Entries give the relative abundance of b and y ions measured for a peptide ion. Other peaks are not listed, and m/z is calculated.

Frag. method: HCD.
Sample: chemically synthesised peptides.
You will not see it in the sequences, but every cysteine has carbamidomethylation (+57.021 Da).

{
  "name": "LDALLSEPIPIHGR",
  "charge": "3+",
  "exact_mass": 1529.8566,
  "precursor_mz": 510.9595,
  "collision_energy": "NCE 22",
  "peak_mz": [229.118,232.140,290.172,300.155,369.199,395.240,413.239,459.761,503.277,526.324,559.819,579.336,613.356,616.362,651.880,692.420,709.394,742.398,789.473,839.451,918.516,952.535,1005.548],
  "intensity": [39,3,37,42,5,43,27,7,62,13,100,71,2,33,65,2,34,11,31,6,3,2,8],
  "assignment": ["b2+","y2+","y5++","b3+","y3+","y7++","b4+","y8++","y9++","b5+","y10++","y5+","b6+","y11++","y12++","y6+","y13++","b7+","y7+","b8+","y8+","b9+","y9+"]
}

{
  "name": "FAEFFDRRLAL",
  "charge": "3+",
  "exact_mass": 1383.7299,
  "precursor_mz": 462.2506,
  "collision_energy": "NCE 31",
  "peak_mz": [132.102,203.139,219.113,314.716,348.155,372.230,445.764,519.298,583.819,619.338,628.425],
  "intensity": [2,2,9,23,2,1,3,20,65,100,2],
  "assignment": ["y1+","y2+","b2+","y5++","b3+","y6++","y7++","y8++","y9++","y10++","y5+"]
}

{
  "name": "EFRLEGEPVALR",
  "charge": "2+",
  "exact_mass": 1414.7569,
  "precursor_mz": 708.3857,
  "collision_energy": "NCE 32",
  "peak_mz": [175.119,277.118,288.203,359.240,431.209,433.219,479.735,529.269,546.303,555.361,564.788,570.330,643.864,675.346,684.404,732.367,741.425,861.410,870.468,983.552,1057.531,1128.568,1241.652],
  "intensity": [36,3,3,3,2,10,6,5,2,37,2,9,100,10,3,5,27,24,14,19,6,11,8],
  "assignment": ["y1+","b2+","y2+","y3+","b7++","b3+","b8++","b9++","b4+","y5+","b10++","y10++","y11++","b5+","y6+","b6+","y7+","b7+","y8+","y9+","b9+","b10+","b11+"]
}

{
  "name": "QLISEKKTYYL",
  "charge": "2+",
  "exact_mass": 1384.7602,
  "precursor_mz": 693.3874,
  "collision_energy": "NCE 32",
  "peak_mz": [132.102,242.150,295.165,355.234,516.274,572.816,627.840,629.358,687.371,815.466,944.509,1031.541,1091.609,1144.625],
  "intensity": [23,100,82,38,20,24,17,10,35,35,19,83,10,52],
  "assignment": ["y1+","b2+","y2+","b3+","y8++","y9++","b10++","y10++","y5+","y6+","y7+","y8+","b9+","y9+"]
}

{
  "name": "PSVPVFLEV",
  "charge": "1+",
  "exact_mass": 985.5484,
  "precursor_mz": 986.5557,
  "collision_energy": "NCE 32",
  "peak_mz": [185.092,247.129,284.160,360.213,381.213,480.282,507.281,627.350,703.403,740.434,802.471,869.477],
  "intensity": [17,13,44,8,40,29,17,25,100,11,8,9],
  "assignment": ["b2+","y2+","b3+","y3+","b4+","b5+","y4+","b6+","y6+","b7+","y7+","b8+"]
}

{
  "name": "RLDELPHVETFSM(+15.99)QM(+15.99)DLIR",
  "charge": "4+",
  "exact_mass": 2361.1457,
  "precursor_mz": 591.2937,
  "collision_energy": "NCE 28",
  "peak_mz": [175.119,288.203,385.219,396.208,401.287,431.233,469.725,475.577,480.767,514.262,516.314,524.589,545.288,567.275,595.812,616.287,627.346,663.349,669.346,712.862,786.380,791.408,850.409,861.458,960.526],
  "intensity": [42,39,10,13,32,42,16,6,19,16,100,10,42,58,81,6,39,84,35,68,29,58,29,10,10],
  "assignment": ["y1+","y2+","b3+","y6++","y3+","b7++","y7++","b12+++","b8++","b4+","y4+","b13+++","b9++","b14+++","b10++","b15+++","b5+","y5+","b11++","b12++","b13++","y6+","b14++","b7+","b8+"]
}

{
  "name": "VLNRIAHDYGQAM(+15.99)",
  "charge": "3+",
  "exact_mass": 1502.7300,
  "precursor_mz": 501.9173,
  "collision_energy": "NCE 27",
  "peak_mz": [166.053,213.160,237.090,242.156,327.203,402.746,460.259,483.304,541.791,570.301,596.388,634.331,667.425,669.849,804.484,919.511,1139.596],
  "intensity": [65,4,26,2,2,5,27,3,15,30,4,100,9,59,5,4,3],
  "assignment": ["y1+","b2+","y2+","b4++","b3+","b7++","b8++","b4+","b9++","b10++","b5+","b11++","b6+","b12++","b7+","b8+","b10+"]
}